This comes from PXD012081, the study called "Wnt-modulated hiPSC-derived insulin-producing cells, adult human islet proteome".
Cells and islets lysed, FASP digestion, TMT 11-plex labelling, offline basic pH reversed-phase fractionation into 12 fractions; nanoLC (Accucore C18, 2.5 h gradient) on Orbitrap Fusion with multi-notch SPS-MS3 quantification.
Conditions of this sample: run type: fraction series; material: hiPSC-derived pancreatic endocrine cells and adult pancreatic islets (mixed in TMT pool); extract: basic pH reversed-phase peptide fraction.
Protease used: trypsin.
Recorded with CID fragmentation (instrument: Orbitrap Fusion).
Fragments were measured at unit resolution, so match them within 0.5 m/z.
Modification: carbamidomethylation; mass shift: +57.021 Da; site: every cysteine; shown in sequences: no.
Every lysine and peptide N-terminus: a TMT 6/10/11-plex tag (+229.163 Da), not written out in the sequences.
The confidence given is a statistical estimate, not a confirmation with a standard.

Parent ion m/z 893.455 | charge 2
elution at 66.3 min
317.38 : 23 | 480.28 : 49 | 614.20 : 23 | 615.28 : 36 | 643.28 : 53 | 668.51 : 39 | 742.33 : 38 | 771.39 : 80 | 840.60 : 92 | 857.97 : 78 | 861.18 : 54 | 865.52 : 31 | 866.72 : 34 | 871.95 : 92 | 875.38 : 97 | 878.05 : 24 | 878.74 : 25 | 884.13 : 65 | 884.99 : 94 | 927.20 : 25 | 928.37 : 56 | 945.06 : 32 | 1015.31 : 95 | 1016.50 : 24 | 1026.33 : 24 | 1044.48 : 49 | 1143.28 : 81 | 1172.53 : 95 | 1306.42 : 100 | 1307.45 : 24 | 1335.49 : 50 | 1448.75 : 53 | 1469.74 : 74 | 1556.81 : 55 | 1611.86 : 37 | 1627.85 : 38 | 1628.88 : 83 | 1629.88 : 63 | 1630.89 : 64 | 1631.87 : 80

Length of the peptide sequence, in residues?
12 residues.

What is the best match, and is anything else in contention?
SYYQSSVQYLYR
Reliability: confident, 99%
Also possible: nothing close

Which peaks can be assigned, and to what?
614.20 is y4+, 742.33 is y5+ +Q, 928.37 is y7+ +SV, 1015.31 is y8+ +S, 1143.28 is y9+ +Q, 1306.42 is y10+ +Y, 1469.74 is y11+ +Y, 317.38 is b1+ +S, 480.28 is b2+ +Y, 643.28 is b3+ +Y, 771.39 is b4+ +Q, 1044.48 is b7+ +SSV, 1172.53 is b8+ +Q, 1335.49 is b9+ +Y, 1448.75 is b10+ +L, 1611.86 is b11+ +Y, 927.20 is b6-H2O+, 1026.33 is b7-H2O+, 615.28 is a3+, 884.13 is prec-H2O++, 1016.50 is y8+ 13C, 1307.45 is y10+ 13C

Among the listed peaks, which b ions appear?
b1, b2, b3, b4, b7, b8, b9, b10 and b11.

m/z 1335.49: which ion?
That peak, m/z 1335.49, is b9+: the first 9 residues (SYYQSSVQY), charge 1+.